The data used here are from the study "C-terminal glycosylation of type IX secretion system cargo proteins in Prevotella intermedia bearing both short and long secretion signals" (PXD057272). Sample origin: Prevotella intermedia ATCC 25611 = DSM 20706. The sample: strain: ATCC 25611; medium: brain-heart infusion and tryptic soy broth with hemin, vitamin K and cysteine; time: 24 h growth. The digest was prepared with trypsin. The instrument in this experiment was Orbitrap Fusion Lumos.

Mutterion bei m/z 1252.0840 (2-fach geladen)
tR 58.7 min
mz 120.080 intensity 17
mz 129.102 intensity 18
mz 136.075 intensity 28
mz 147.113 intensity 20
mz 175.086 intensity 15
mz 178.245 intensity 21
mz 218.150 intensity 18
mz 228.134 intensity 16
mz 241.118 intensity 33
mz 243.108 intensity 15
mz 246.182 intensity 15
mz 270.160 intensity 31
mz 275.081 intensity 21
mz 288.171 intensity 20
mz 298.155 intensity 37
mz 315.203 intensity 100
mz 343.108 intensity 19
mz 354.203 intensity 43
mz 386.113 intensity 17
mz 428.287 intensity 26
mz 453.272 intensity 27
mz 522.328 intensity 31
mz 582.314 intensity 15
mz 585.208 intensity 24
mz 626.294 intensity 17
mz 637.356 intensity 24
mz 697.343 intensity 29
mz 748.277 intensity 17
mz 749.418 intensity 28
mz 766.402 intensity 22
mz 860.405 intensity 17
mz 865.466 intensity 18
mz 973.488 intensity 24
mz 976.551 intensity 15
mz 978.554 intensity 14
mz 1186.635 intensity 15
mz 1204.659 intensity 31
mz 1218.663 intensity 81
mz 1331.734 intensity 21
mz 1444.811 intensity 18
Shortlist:
1. EAC[+57.0215]NQYYENIPE[+14.0157]IVEDYLVK | 40%
What each peak is: y1 +K (147.11) | y2 +V (246.18) | y4 +YL (522.33) | y5 +D (637.36) | y6 +E (766.40) | y7 +V (865.47) | y8 +I (978.55) | y10 +PE[+14.0157] (1218.66) | y11 +I (1331.73) | y1-H2O (129.10) | b3-H2O (343.11) | b5-H2O (585.21) | b6-H2O (748.28) | int. IPE[+14.0157] (354.20) | int. PE[+14.0157]IV (453.27) | int. PE[+14.0157]IVE (582.31) | int. PE[+14.0157]IVED (697.34) | imm Y (136.08)